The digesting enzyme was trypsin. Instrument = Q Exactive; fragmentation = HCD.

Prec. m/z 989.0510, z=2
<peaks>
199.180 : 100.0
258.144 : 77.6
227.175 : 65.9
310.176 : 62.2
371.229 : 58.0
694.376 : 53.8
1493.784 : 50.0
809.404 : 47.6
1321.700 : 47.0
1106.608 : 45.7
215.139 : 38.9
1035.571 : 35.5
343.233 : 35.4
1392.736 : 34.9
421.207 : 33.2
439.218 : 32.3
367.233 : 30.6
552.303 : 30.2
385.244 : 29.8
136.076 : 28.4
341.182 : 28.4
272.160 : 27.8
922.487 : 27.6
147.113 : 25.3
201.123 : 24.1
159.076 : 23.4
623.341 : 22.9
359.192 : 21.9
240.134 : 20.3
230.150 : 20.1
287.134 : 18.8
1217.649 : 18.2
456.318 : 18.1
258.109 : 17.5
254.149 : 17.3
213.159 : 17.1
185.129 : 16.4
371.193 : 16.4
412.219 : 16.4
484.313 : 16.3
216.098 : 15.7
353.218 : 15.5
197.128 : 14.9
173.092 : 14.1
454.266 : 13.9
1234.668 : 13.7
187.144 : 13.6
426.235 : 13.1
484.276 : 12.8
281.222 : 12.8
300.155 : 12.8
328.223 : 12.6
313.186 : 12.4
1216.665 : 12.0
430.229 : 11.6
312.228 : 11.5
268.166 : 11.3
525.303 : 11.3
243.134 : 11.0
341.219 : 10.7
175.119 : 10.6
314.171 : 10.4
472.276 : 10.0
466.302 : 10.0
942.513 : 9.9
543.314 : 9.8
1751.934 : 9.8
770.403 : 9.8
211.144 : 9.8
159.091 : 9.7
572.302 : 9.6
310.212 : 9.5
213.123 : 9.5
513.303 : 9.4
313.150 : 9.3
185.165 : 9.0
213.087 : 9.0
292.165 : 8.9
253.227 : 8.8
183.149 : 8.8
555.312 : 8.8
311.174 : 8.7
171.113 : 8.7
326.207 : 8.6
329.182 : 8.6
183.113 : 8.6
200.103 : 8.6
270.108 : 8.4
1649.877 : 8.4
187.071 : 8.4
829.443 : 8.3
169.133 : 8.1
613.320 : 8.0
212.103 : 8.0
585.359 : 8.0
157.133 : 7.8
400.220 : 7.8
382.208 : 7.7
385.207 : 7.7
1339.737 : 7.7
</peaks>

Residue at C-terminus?
Lysine (K).

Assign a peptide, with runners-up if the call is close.
1. IITGVTASQALIDAAIEYK | 99%

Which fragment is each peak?
136.076 [Y immonium], 147.113 [y1], 157.133 [int AL-28], 159.076 [int TG], 173.092 [int TA], 183.113 [int VT-18], 185.129 [int AL], 187.071 [int DA], 187.144 [int IT-28], 197.128 [int IT-18], 199.180 [a2], 200.103 [int QA], 201.123 [int VT], 215.139 [int IT], 216.098 [int SQ], 227.175 [b2], 240.134 [int TGV-18], 243.134 [int IE], 254.149 [int ITG-18], 258.109 [int DAA], 258.144 [int TGV], 272.160 [int ITG], 287.134 [int ASQ], 292.165 [y2-18], 300.155 [int IDA], 310.176 [y2], 310.212 [b3-18], 313.186 [int QAL], 314.171 [int AIE], 328.223 [b3], 329.182 [int GVTA], 359.192 [int TGVT], 367.233 [b4-18], 371.193 [int IDAA], 371.229 [int ITGV], 385.207 [int AAIE], 385.244 [b4], 400.220 [int SQAL], 421.207 [y3-18], 439.218 [y3], 456.318 [a5], 466.302 [b5-18], 484.313 [b5], 552.303 [y4], 585.359 [b6], 623.341 [y5], 694.376 [y6], 809.404 [y7], 922.487 [y8], 1035.571 [y9], 1106.608 [y10], 1216.665 [y11-18], 1217.649 [y11-17], 1234.668 [y11], 1321.700 [y12], 1392.736 [y13], 1493.784 [y14], 1649.877 [y16]

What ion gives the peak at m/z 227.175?
m/z 227.175, ion b2, the first 2 residues (II), charge 1+.

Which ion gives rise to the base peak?
Assignment for m/z 199.180: a2, i.e. the first 2 residues (II), charge 1+, minus CO.

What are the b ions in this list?
b2, b3, b4, b5 and b6.

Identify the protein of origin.
GTP cyclohydrolase 1 type 2 homolog (VSAL_I0840, B6EHM5), residues 38 to 56.